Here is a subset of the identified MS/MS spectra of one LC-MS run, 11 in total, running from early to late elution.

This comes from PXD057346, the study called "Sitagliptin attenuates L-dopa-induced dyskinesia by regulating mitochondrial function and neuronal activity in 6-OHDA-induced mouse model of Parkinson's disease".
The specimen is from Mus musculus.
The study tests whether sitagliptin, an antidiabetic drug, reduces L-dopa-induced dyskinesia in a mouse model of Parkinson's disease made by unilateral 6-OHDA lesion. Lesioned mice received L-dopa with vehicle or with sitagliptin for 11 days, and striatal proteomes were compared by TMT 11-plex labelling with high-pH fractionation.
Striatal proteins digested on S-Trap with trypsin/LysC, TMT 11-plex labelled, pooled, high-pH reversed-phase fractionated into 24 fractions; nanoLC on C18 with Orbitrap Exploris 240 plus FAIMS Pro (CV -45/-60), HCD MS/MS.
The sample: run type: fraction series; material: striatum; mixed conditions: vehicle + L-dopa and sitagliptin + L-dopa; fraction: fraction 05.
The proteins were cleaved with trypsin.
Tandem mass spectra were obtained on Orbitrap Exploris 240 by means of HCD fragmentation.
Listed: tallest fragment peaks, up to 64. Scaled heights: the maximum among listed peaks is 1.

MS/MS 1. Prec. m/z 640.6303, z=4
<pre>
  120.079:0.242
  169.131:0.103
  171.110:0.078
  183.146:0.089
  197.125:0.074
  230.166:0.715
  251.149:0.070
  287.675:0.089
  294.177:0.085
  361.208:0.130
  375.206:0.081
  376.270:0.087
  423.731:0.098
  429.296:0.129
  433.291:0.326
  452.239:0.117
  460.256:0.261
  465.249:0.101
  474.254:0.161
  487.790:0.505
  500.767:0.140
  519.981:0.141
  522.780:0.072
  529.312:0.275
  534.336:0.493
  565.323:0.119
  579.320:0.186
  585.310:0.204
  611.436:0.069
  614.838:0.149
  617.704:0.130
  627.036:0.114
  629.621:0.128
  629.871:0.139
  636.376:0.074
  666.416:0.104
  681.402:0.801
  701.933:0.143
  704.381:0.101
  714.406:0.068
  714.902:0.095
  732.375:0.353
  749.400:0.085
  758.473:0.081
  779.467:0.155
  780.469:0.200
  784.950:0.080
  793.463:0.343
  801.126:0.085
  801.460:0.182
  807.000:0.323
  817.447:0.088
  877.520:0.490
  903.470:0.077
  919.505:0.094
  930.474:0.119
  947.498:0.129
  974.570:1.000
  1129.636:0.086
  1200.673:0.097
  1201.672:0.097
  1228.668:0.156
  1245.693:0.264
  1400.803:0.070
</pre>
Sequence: (+229.16)-DRTFPTPIAK(+229.16)PPVFTGK(+229.16) - high
Modified residues: a TMT 6/10/11-plex tag on the N-terminus, a TMT 6/10/11-plex tag on K10 and a TMT 6/10/11-plex tag on K17; Measured neutral mass: 2558.492 Da; Residues the ladder does not order: D1-R2, T3-F4
Annotated peaks: imm F (120.079), int. PV-CO (169.131), int. PV (197.125), whole tag (230.166), b2++ (251.149), int. PPV (294.177), b4++ (375.206), y1+ (376.270), b5++ (423.731), int. AK(+229.16) (429.296), y2+ (433.291), b6-H2O++ (465.249), b6++ (474.254), y7++ (487.790), b7++ (522.780), b10+++ (529.312), y3+ (534.336), b8++ (579.320), b3-NH3+ (585.310), b9++ (614.838), b13+++ (627.036), prec-NH3++++ (636.376), y8++ (666.416), y4+ (681.402), y9++ (701.933), b4-NH3+ (732.375), b4+ (749.400), y10++ (758.473), y5+ (780.469), b10-NH3++ (784.950), b10++ (793.463), y11++ (807.000), y6+ (877.520), a6+ (919.505), b6-NH3+ (930.474), b6+ (947.498), y7+ (974.570), a9+ (1200.673), a9+ M+1 (1201.672), b9+ (1228.668)

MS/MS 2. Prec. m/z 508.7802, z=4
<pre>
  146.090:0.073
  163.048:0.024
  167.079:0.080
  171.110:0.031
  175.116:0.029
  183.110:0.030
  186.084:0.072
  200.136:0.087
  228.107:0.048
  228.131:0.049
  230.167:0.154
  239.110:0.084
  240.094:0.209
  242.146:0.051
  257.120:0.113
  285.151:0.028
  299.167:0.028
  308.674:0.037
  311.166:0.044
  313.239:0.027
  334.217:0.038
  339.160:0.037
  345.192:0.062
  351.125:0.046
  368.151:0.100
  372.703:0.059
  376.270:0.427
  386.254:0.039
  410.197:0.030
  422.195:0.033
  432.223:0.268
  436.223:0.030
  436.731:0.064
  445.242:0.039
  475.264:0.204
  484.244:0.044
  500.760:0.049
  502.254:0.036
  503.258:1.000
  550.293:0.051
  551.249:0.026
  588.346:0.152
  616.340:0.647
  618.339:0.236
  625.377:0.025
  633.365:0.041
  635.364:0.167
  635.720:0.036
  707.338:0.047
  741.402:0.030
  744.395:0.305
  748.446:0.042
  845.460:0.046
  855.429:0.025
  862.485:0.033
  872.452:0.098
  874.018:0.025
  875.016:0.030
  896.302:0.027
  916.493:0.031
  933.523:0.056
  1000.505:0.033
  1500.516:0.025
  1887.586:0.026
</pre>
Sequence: (+229.16)-DSAIQQQVANLQMK(+229.16) - high
Modified residues: a TMT 6/10/11-plex tag on the N-terminus and a TMT 6/10/11-plex tag on K14; Measured neutral mass: 2031.092 Da; Residues the ladder does not order: Q12-M13
Annotated peaks: int. VA (171.110), int. AN (186.084), int. QV-CO (200.136), int. QV (228.131), whole tag (230.167), int. IQ (242.146), int. QQ (257.120), int. VAN (285.151), int. QVA (299.167), b1+ (345.192), y1+ (376.270), b2+ (432.223), a3+ (475.264), int. QQQV (484.244), b3+ (503.258), a4+ (588.346), b4+ (616.340), y3-NH3+ (618.339), y3+ (635.364), b5+ (744.395), y4+ (748.446), y5-NH3+ (845.460), b6-NH3+ (855.429), y5+ (862.485), b6+ (872.452), y6-NH3+ (916.493), y6+ (933.523), b7+ (1000.505)

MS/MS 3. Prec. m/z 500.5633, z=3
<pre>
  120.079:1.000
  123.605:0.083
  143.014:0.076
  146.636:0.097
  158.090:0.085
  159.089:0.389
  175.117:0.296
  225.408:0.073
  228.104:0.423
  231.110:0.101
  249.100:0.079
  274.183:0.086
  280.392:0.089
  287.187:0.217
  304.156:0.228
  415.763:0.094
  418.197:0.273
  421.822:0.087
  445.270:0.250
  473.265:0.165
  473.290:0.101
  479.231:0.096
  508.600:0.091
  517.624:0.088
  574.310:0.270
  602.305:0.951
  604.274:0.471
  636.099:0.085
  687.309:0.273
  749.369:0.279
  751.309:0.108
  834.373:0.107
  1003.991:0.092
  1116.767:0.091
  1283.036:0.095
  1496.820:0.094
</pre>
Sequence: (+229.16)-GWEFM(+15.99)WNER - high
Modified residues: a TMT 6/10/11-plex tag on the N-terminus and oxidation on M5; Measured neutral mass: 1498.668 Da; Residues the ladder does not order: none
Annotated peaks: imm F (120.079), y1-NH3+ (158.090), imm W (159.089), y1+ (175.117), b1+ (287.187), y2+ (304.156), y3+ (418.197), a2+ (445.270), b2+ (473.265), prec-CH4SO+++ (479.231), a3+ (574.310), b3+ (602.305), y4+ (604.274), y5-CH4SO+ (687.309), b4+ (749.369), y5+ (751.309), y6-CH4SO+ (834.373)

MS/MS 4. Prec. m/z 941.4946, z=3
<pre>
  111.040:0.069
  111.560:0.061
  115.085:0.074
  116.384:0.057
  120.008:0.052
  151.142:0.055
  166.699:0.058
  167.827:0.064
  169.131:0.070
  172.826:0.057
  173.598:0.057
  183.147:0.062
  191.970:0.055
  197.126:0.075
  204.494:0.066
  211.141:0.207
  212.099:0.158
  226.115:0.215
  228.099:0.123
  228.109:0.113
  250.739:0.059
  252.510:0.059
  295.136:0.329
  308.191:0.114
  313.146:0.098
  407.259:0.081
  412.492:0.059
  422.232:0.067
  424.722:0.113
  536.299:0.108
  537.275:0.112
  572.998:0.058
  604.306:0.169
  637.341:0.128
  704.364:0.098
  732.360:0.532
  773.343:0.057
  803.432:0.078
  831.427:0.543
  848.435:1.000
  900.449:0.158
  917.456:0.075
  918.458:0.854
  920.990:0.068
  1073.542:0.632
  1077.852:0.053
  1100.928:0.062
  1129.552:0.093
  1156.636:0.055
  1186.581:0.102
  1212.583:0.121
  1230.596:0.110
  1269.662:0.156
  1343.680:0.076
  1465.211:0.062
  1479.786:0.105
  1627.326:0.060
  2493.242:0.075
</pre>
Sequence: (+229.16)-SESAQVSPNTIPLPVPQPNTC(+57.02)K(+229.16) - high
Modified residues: a TMT 6/10/11-plex tag on the N-terminus, carbamidomethylation on C21 and a TMT 6/10/11-plex tag on K22; Measured neutral mass: 2821.462 Da; Residues the ladder does not order: S1-A4, P8-N9, P12-L13, P14-V15, P16-Q17, P18-N19, C21-K22
Annotated peaks: int. PV-CO (169.131), int. IP-CO (183.147), int. PV (197.126), int. IP (211.141), int. PN (212.099), int. PQ (226.115), int. PNT-H2O (295.136), int. PLP (308.191), int. PNT (313.146), int. PLPV (407.259), int. PVPQ (422.232), y5++ (424.722), y2+ (536.299), y7++ (537.275), b4+ (604.306), y3+ (637.341), a5+ (704.364), b5+ (732.360), a6+ (803.432), b6+ (831.427), y5+ (848.435), b7-H2O+ (900.449), b7+ (918.458), y7+ (1073.542), b9+ (1129.552), b10-H2O+ (1212.583), b10+ (1230.596), y9+ (1269.662), b11+ (1343.680), y11+ (1479.786)

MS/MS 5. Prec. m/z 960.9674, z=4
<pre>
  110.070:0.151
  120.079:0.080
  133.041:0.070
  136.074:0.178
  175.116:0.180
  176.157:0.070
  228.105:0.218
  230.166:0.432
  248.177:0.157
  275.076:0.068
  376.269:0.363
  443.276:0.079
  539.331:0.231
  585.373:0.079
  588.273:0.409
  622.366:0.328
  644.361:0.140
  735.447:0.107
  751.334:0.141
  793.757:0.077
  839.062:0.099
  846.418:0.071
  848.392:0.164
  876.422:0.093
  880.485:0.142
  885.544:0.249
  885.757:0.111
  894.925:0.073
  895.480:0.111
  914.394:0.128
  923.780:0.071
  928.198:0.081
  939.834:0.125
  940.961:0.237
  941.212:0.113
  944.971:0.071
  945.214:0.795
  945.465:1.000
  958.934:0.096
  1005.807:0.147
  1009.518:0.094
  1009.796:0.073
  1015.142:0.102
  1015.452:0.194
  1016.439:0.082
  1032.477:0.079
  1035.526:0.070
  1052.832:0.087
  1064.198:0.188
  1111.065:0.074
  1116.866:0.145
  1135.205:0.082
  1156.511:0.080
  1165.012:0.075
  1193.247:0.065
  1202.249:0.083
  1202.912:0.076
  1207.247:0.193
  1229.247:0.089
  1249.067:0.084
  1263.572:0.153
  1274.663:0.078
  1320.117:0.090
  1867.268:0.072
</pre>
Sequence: (+229.16)-ENDYYTPTGEFRVDREGSPVLLNC(+57.02)LM(+15.99)YK(+229.16) - fairly high
Modified residues: a TMT 6/10/11-plex tag on the N-terminus, carbamidomethylation on C24, oxidation on M26 and a TMT 6/10/11-plex tag on K28; Measured neutral mass: 3839.840 Da; Residues the ladder does not order: E1-D3, P7-D14, R15-L21, L22-M26
Annotated peaks: imm F (120.079), imm C(cam) (133.041), imm Y (136.074), whole tag (230.166), y1+ (376.269), y2+ (539.331), b3+ (588.273), y3-CH4SO+ (622.366), y4-CH4SO+ (735.447), b4+ (751.334), b21+++ (885.757), y5-CH4SO+ (895.480), b5+ (914.394), prec-CH4SO++++ (944.971), b14++ (958.934), y6-CH4SO+ (1009.518), b6+ (1015.452), b18-NH3++ (1165.012)

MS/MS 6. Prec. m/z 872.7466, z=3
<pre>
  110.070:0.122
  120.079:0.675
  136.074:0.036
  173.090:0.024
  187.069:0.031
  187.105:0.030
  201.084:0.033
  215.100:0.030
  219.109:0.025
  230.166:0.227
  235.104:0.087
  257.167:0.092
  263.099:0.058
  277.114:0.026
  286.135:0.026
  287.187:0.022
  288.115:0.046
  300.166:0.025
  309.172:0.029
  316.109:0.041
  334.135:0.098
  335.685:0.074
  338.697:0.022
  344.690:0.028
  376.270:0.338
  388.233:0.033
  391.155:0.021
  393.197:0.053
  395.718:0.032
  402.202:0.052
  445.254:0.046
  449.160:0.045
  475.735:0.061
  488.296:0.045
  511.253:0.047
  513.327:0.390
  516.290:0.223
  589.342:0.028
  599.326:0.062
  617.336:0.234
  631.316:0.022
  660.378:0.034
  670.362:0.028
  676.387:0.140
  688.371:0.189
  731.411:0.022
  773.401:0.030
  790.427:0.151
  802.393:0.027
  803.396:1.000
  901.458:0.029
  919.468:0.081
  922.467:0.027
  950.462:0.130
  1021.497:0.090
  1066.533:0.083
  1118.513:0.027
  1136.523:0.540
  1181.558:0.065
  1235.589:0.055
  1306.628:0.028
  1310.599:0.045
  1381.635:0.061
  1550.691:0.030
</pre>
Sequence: (+229.16)-GTGATADFADVAEDFENYHK(+229.16) - high
Modified residues: a TMT 6/10/11-plex tag on the N-terminus and a TMT 6/10/11-plex tag on K20; Measured neutral mass: 2615.218 Da; Residues the ladder does not order: none
Annotated peaks: imm H (110.070), imm F (120.079), imm Y (136.074), int. AT (173.090), int. AD (187.069), int. DV-CO (187.105), int. AE (201.084), int. DV (215.100), int. FA (219.109), whole tag (230.166), int. DF-CO (235.104), y2++ (257.167), int. DF (263.099), int. FE (277.114), int. ADV (286.135), b1+ (287.187), int. TAD (288.115), int. AED (316.109), int. ADF (334.135), y3++ (338.697), y1+ (376.270), b2+ (388.233), int. FEN (391.155), y4++ (395.718), b3+ (445.254), int. DFAD (449.160), a4+ (488.296), y2+ (513.327), b4+ (516.290), a5+ (589.342), b5-H2O+ (599.326), b5+ (617.336), a6+ (660.378), b6-H2O+ (670.362), y3+ (676.387), b6+ (688.371), y4-NH3+ (773.401), y4+ (790.427), b7+ (803.396), y5-H2O+ (901.458), y5+ (919.468), a8+ (922.467), b8+ (950.462), b9+ (1021.497), y6+ (1066.533), b10-H2O+ (1118.513), b10+ (1136.523), y7+ (1181.558), b11+ (1235.589), b12+ (1306.628), y8+ (1310.599), y9+ (1381.635), b14+ (1550.691)

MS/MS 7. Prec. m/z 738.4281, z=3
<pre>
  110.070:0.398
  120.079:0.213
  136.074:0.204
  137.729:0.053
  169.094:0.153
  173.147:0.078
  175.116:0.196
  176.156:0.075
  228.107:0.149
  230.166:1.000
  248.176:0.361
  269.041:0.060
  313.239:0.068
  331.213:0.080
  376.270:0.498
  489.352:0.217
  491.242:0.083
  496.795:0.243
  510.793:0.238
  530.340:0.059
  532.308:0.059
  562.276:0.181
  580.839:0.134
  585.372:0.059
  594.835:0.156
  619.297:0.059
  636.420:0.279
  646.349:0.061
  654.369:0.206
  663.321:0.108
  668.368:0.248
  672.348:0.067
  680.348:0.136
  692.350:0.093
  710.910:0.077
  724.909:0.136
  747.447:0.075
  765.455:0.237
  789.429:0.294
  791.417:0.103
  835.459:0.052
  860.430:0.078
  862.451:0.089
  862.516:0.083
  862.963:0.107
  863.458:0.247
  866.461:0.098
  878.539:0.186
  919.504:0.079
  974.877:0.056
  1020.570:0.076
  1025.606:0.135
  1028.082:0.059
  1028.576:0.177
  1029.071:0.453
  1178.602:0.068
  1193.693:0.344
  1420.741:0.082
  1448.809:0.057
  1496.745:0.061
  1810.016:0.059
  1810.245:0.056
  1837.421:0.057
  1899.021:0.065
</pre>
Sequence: (+229.16)-TC(+57.02)ATK(+229.16)PAFLEFLK(+229.16) - high
Modified residues: a TMT 6/10/11-plex tag on the N-terminus, carbamidomethylation on C2, a TMT 6/10/11-plex tag on K5 and a TMT 6/10/11-plex tag on K13; Measured neutral mass: 2212.262 Da; Residues the ladder does not order: P6-A7
Annotated peaks: imm F (120.079), whole tag (230.166), b1+ (331.213), y1+ (376.270), y2+ (489.352), b2+ (491.242), b5++ (510.793), int. ATK(+229.16) (530.340), b3+ (562.276), b7++ (594.835), y3+ (636.420), b4+ (663.321), b8++ (668.368), b9++ (724.909), y4-H2O+ (747.447), y4+ (765.455), b10++ (789.429), b11++ (862.963), y5+ (878.539), b12++ (919.504), b5+ (1020.570), y6+ (1025.606), y8+ (1193.693), b9+ (1448.809)

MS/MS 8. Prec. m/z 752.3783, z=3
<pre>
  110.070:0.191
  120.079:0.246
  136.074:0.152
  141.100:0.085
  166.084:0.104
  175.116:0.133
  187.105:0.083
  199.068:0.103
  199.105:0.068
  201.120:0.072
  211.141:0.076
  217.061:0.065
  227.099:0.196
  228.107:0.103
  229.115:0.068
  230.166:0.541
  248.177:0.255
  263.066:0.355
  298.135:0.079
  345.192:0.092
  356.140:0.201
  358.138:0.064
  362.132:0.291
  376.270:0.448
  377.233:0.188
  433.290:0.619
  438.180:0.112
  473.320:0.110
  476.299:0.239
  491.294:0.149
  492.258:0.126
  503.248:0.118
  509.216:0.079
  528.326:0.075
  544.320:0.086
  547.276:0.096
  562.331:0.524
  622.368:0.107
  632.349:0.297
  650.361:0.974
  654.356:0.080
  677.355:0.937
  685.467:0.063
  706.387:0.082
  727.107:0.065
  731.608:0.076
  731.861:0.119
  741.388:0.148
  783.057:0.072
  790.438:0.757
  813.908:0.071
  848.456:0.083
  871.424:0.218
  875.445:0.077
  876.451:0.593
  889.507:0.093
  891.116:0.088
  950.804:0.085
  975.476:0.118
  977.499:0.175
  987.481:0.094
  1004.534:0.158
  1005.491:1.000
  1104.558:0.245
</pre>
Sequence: (+229.16)-FVSSPEEVM(+15.99)DVIDEGK(+229.16) - high
Modified residues: a TMT 6/10/11-plex tag on the N-terminus, oxidation on M9 and a TMT 6/10/11-plex tag on K16; Measured neutral mass: 2254.113 Da; Residues the ladder does not order: P5-E6
Annotated peaks: imm F (120.079), int. VS (187.105), int. PE-CO (199.105), int. EV-CO (201.120), int. PE (227.099), int. EV (229.115), whole tag (230.166), int. M(+15.99)D (263.066), int. PEE (356.140), int. VM(+15.99)D (362.132), y1+ (376.270), b1+ (377.233), y2+ (433.290), b2+ (476.299), y3-H2O+ (544.320), y3+ (562.331), a4+ (622.368), b4-H2O+ (632.349), b4+ (650.361), y4+ (677.355), y5+ (790.438), a6+ (848.456), b6+ (876.451), y6+ (889.507), a7+ (977.499), b7-H2O+ (987.481), y7+ (1004.534), b7+ (1005.491), b8+ (1104.558)

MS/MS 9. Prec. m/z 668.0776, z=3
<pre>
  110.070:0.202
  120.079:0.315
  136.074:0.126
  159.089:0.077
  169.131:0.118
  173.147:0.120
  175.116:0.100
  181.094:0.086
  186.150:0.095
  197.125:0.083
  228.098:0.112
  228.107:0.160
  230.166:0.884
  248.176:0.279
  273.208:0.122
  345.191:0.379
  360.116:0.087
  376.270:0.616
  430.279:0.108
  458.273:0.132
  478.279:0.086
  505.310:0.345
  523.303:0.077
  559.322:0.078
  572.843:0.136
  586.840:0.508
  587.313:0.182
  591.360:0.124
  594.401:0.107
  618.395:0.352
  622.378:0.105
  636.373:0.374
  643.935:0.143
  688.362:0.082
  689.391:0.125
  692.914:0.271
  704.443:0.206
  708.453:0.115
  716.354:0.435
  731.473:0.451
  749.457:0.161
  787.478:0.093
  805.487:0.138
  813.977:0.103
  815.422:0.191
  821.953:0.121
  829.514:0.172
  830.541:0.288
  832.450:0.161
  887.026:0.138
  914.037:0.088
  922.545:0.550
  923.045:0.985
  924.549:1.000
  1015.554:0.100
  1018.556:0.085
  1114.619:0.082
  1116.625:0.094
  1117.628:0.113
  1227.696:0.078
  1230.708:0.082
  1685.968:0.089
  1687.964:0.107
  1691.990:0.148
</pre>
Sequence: (+229.16)-DLEEVK(+229.16)VLLEK(+229.16) - high
Modified residues: a TMT 6/10/11-plex tag on the N-terminus, a TMT 6/10/11-plex tag on K6 and a TMT 6/10/11-plex tag on K11; Measured neutral mass: 2001.211 Da; Residues the ladder does not order: none
Annotated peaks: whole tag (230.166), b1+ (345.191), y1+ (376.270), a2+ (430.279), b2+ (458.273), y2+ (505.310), a3+ (559.322), b6++ (586.840), b3+ (587.313), y6++ (594.401), y3+ (618.395), b7++ (636.373), y7++ (643.935), a4+ (688.362), b8++ (692.914), y8++ (708.453), b4+ (716.354), y4+ (731.473), b9++ (749.457), b10++ (813.977), b5+ (815.422), y10++ (829.514), y5+ (830.541)

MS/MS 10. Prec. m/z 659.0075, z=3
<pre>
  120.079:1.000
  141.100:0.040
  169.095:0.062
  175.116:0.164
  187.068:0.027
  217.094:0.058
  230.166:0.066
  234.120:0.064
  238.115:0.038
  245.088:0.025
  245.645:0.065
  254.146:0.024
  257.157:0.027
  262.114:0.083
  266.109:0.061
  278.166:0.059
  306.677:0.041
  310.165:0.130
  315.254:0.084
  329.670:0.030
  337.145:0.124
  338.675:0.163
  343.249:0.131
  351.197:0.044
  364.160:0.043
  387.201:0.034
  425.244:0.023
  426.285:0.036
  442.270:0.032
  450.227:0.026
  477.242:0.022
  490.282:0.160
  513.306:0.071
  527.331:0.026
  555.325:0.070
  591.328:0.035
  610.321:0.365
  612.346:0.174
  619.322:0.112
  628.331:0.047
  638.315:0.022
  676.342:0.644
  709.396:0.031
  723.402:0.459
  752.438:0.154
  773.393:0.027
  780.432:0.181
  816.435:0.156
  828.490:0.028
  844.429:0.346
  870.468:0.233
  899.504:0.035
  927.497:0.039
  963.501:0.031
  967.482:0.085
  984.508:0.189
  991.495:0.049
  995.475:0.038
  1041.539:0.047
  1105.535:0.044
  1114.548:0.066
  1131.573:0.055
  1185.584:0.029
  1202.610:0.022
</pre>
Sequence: (+229.16)-IM(+15.99)ENIWQNQGLDLR - fairly high
Modified residues: a TMT 6/10/11-plex tag on the N-terminus and oxidation on M2; Measured neutral mass: 1974.001 Da; Residues the ladder does not order: N4-N8, Q9-L13
Annotated peaks: y1+ (175.116), whole tag (230.166), a1+ (315.254), b1+ (343.249), y6++ (351.197), b2-CH4SO+ (426.285), b2+ (490.282), b3-CH4SO+ (555.325), a3+ (591.328), b3+ (619.322)

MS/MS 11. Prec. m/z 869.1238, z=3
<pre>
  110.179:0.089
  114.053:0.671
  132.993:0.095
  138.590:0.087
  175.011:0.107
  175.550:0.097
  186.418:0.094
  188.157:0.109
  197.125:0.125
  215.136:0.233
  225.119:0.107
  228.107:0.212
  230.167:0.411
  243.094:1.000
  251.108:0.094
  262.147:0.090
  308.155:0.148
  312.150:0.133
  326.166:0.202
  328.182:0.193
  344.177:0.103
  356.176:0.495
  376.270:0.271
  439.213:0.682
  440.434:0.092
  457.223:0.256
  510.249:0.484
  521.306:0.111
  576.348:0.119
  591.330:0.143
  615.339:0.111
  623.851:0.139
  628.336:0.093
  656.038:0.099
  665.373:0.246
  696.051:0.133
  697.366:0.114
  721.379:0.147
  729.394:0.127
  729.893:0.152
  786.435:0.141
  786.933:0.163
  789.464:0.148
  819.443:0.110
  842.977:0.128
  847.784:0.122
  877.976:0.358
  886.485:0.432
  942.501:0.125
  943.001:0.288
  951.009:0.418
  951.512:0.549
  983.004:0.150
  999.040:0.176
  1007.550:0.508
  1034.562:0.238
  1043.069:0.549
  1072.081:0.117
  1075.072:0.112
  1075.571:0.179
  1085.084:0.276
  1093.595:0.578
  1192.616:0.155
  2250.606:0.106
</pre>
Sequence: (+42.01)-AELTALESLIEM(+15.99)GFPRGRAEK(+229.16) - fairly high
Modified residues: acetylation on the N-terminus, oxidation on M12 and a TMT 6/10/11-plex tag on K21; Measured neutral mass: 2604.350 Da; Residues the ladder does not order: A5-L6, E7-E11, G13-R16, G17-R18, A19-E20
Annotated peaks: b1+ (114.053), whole tag (230.167), b2+ (243.094), int. ELT-H2O (326.166), a3+ (328.182), int. ELT (344.177), b3+ (356.176), y1+ (376.270), b4-H2O+ (439.213), b4+ (457.223), b5-H2O+ (510.249), y3+ (576.348), y9-NH3++ (615.339), y9++ (623.851), y10-CH4SO++ (665.373), y10++ (697.366), y5+ (789.464), prec-CH4SO+++ (847.784), y15-CH4SO++ (951.009), y15-CH4SO++ M+1 (951.512), y15++ (983.004), y17-CH4SO++ (1043.069), y17++ (1075.072), y17++ M+1 (1075.571)